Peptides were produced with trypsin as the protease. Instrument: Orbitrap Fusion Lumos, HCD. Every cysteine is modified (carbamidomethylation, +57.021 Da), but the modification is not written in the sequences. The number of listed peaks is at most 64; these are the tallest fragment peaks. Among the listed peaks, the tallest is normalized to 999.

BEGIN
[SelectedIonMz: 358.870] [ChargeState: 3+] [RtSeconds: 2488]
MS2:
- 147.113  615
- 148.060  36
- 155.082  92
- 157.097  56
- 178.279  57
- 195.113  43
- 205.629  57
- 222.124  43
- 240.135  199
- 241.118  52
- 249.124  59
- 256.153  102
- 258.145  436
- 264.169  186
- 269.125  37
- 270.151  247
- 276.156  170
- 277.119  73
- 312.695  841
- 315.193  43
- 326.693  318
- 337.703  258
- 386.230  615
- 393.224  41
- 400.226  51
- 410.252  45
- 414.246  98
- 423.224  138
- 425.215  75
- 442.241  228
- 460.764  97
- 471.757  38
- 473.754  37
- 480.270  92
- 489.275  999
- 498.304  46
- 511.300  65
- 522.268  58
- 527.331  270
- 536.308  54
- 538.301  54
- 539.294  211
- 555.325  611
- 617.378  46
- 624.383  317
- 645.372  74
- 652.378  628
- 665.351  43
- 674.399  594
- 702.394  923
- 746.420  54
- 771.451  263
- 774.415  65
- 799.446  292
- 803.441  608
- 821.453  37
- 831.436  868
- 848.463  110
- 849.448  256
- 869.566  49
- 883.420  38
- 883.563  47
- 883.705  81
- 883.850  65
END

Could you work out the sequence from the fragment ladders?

At charge 3+, a precursor m/z of 358.870 gives a neutral mass of 1073.588 Da.

y ladder as read from the C-terminus, with water plus a proton (19.018) as the base:
y1 147.113: +128.095 = K
y2 276.156: +129.043 = E
y3 423.224: +147.068 = F
y4 536.308: +113.084 = L/I
y5 665.351: +129.043 = E
y6 821.453: +156.102 = R
The whole peptide (MH+) lies 253.14 above the last y ion, matching possibly P + R (order not shown)

Reading the b ions from the N-terminus, with a proton (1.007) as the start:
b2 155.082: +154.075 = possibly G + P (order not shown)
b4 410.252: +255.170 = possibly R + V (order not shown)
b5 539.294: +129.042 = E
b6 652.378: +113.084 = L/I
b7 799.446: +147.068 = F
What remains between the final b ion and the whole peptide (MH+, less water)? 257.14 = possibly E + K, or R + T (order not shown)

Joining the ladders at b 155.082 and y 821.453: 99.07 = V

The steps fix (154.075 Da)VRELFEK, where a mass stands for residues that they leave open. L is written for L/I.

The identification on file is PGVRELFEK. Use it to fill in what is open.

154.075: PG, 154.074 by calculation
Peptide mass: 1073.587 Da (calculated).

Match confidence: 99%
Marked peaks: 147.113 [y1]; 155.082 [b2]; 205.629 [b4^2+]; 258.145 [y2-18]; 270.151 [b5^2+]; 276.156 [y2]; 326.693 [b6^2+]; 393.224 [b4-17]; 400.226 [b7^2+]; 410.252 [b4]; 423.224 [y3]; 442.241 [internal GVRE]; 460.764 [y7^2+]; 480.270 [y8-18^2+]; 489.275 [y8^2+]; 498.304 [internal VREL]; 511.300 [a5]; 522.268 [b5-17]; 536.308 [y4]; 539.294 [b5]; 624.383 [a6]; 652.378 [b6]; 665.351 [y5]; 771.451 [a7]; 799.446 [b7]; 803.441 [y6-18]; 821.453 [y6]